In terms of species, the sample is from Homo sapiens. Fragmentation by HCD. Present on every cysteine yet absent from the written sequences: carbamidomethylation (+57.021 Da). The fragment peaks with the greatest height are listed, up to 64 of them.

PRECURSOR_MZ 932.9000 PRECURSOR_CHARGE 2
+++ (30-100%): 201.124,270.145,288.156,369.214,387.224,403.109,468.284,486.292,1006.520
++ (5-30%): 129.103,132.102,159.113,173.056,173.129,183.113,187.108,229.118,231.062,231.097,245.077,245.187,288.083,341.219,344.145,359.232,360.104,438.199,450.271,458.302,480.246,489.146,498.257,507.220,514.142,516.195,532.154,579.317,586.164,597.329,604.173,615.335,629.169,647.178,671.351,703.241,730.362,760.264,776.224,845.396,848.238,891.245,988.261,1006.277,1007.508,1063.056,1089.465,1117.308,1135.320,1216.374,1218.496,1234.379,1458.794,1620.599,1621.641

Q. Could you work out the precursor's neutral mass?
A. The neutral mass is 1863.785 Da, from (m/z − 1.00728) × 2.

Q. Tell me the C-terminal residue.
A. Residue: leucine or isoleucine (L/I).

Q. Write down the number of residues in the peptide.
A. Length: 17 residues.

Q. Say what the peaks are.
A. 132.102 is y(1) +L | 245.187 is y(2) +L | 187.108 is b(2) +SV | 288.156 is b(3) +T | 387.224 is b(4) +V | 486.292 is b(5) +V | 615.335 is b(6) +E | 730.362 is b(7) +D | 845.396 is b(8) +D | 1089.465 is b(10) +ED | 1218.496 is b(11) +E | 1620.599 is b(15) | 270.145 is b(3)-H2O | 369.214 is b(4)-H2O | 468.284 is b(5)-H2O | 597.329 is b(6)-H2O | 159.113 is a(2) | 359.232 is a(4) | 173.056 is int. DG | 173.129 is int. VT-CO | 183.113 is int. VT-H2O | 201.124 is int. VT | 229.118 is int. VE | 231.062 is int. DD | 245.077 is int. ED | 288.083 is int. DGD | 344.145 is int. VED | 360.104 is int. EDD | 403.109 is int. DGDD | 489.146 is int. EDDE

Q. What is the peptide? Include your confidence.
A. SVTVVEDDEDEDGDDLL, probability 0.99